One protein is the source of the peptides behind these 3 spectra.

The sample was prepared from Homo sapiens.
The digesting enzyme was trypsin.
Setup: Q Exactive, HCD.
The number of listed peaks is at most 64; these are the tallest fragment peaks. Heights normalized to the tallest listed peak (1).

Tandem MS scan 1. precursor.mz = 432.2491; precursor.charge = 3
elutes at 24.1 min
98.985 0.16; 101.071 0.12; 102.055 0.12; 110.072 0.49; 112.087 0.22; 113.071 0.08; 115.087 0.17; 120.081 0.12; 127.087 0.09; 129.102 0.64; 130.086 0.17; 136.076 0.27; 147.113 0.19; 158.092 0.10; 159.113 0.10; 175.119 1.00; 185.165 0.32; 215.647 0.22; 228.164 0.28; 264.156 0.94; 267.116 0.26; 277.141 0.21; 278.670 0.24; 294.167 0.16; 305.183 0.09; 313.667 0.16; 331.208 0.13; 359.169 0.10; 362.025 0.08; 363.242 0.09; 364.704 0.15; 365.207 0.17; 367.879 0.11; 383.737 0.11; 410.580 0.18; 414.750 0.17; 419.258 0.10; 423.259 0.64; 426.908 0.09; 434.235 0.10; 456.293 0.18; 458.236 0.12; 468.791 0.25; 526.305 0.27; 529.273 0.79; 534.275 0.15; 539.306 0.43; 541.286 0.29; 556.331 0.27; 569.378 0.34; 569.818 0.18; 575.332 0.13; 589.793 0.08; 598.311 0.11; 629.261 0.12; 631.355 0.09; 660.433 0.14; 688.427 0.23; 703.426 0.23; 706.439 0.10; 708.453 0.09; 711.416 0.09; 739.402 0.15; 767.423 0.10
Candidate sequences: {"SRDVAPLPQRR": "almost certain, 99%"}
Interpreted peaks: [(101.071, "imm Q"), (112.087, "imm R-NH3"), (158.092, "y1-NH3"), (175.119, "y1"), (278.670, "y4²⁺"), (313.667, "b6²⁺"), (359.169, "b3"), (383.737, "y6²⁺"), (419.258, "y7²⁺"), (458.236, "b4"), (468.791, "y8²⁺"), (526.305, "y9²⁺"), (529.273, "b5"), (539.306, "y4-NH3"), (556.331, "y4"), (711.416, "a7"), (739.402, "b7")]

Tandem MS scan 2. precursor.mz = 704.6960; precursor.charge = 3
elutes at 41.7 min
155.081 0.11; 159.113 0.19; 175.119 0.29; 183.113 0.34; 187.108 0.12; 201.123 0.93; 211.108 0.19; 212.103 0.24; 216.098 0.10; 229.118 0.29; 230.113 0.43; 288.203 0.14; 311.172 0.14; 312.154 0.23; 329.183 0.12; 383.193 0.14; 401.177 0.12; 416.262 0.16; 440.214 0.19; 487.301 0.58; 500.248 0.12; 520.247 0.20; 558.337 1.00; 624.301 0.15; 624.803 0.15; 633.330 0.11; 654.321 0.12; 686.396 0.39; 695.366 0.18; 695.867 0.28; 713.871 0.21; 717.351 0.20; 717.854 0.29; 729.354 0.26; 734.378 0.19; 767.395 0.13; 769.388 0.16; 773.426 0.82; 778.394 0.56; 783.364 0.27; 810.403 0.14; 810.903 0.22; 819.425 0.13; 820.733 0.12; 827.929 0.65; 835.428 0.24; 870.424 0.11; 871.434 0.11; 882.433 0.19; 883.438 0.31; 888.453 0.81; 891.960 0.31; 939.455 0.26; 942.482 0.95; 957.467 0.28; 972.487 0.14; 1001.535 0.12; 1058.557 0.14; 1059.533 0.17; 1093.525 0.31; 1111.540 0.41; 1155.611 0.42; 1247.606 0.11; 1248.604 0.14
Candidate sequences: {"EVTQVERDPGLDSQAAQLR": "almost certain, 99%"}
Interpreted peaks: [(155.081, "int. PG"), (175.119, "y1"), (201.123, "a2"), (211.108, "b2-H2O"), (212.103, "int. TQ-H2O"), (216.098, "int. SQ"), (229.118, "b2"), (230.113, "int. TQ"), (288.203, "y2"), (311.172, "int. VTQ-H2O"), (312.154, "b3-H2O"), (329.183, "int. VTQ"), (383.193, "int. DPGL"), (401.177, "int. ERD"), (416.262, "y3"), (440.214, "b4-H2O"), (487.301, "y4"), (500.248, "int. VERD"), (558.337, "y5"), (686.396, "y6"), (713.871, "y13²⁺"), (769.388, "y14-H2O²⁺"), (773.426, "y7"), (778.394, "y14²⁺"), (827.929, "y15²⁺"), (871.434, "y8-NH3"), (883.438, "y16-NH3²⁺"), (888.453, "y8"), (891.960, "y16²⁺"), (939.455, "b8-H2O"), (942.482, "y17²⁺"), (957.467, "b8"), (1001.535, "y9"), (1058.557, "y10"), (1093.525, "b10-H2O"), (1111.540, "b10"), (1155.611, "y11")]

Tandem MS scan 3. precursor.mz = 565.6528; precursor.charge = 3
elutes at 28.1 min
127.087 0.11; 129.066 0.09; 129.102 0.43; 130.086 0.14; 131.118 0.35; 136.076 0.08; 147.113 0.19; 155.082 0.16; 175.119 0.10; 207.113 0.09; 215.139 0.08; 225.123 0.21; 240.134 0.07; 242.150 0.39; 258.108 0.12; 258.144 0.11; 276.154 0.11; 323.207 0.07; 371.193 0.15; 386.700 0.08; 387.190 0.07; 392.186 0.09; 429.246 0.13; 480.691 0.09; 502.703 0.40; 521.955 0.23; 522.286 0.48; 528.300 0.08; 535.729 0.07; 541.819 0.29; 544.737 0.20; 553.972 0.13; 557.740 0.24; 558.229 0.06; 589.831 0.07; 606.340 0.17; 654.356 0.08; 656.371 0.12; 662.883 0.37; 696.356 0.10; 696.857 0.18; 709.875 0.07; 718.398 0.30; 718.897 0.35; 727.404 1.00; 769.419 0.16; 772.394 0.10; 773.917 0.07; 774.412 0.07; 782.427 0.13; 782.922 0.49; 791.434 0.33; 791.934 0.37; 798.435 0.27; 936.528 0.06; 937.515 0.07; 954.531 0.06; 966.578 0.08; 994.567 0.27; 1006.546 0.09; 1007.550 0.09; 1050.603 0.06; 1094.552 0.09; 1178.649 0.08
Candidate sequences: {"IQELEKRPPTVQEK": "almost certain, 99%"}
Interpreted peaks: [(129.102, "y1-H2O"), (130.086, "y1-NH3"), (147.113, "y1"), (225.123, "b2-NH3"), (242.150, "b2"), (258.108, "int. QE"), (258.144, "y2-H2O"), (276.154, "y2"), (371.193, "b3"), (387.190, "y3-NH3"), (541.819, "y9²⁺"), (606.340, "y10²⁺"), (662.883, "y11²⁺"), (718.398, "y12-H2O²⁺"), (718.897, "y12-NH3²⁺"), (727.404, "y12²⁺"), (782.427, "y13-H2O²⁺"), (782.922, "y13-NH3²⁺"), (791.434, "y13²⁺"), (791.934, "y13²⁺ isotope"), (798.435, "y7"), (936.528, "y8-H2O"), (937.515, "y8-NH3"), (954.531, "y8"), (966.578, "a8"), (994.567, "b8")]

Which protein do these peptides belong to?
Envoplakin (EVPL, Q92817).